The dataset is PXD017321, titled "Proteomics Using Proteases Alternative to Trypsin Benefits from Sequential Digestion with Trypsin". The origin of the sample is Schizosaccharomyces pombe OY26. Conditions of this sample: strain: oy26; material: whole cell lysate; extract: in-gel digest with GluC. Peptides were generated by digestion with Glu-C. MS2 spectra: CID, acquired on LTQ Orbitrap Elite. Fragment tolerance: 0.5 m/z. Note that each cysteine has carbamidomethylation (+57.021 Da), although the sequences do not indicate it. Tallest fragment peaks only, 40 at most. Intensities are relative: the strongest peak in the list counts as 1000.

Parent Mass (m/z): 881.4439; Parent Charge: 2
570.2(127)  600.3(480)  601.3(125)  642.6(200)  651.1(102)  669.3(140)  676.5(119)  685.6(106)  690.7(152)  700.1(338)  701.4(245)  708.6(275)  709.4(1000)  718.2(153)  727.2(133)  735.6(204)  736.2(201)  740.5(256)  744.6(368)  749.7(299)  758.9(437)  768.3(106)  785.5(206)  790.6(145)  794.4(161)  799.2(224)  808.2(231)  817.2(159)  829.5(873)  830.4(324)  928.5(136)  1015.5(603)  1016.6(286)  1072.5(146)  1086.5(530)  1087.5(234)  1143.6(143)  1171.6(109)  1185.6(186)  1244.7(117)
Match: GAAMIRTKGEAGTGDVVE
Match probability: 99%
Mass error: +0.3 ppm
Explained intensity: 37%
Bonds covered: 7 of 17
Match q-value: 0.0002
Protein's organism: Schizosaccharomyces pombe
Stretches of unproven order: G1-R6, G9-E10, G14-E18
Fragment annotation: {"600.3": "b6", "701.4": "b7", "829.5": "b8", "1015.5": "b10", "1086.5": "b11", "1143.6": "b12", "1244.7": "b13", "830.4": "b8 isotope", "1016.6": "b10 isotope", "1087.5": "b11 isotope"}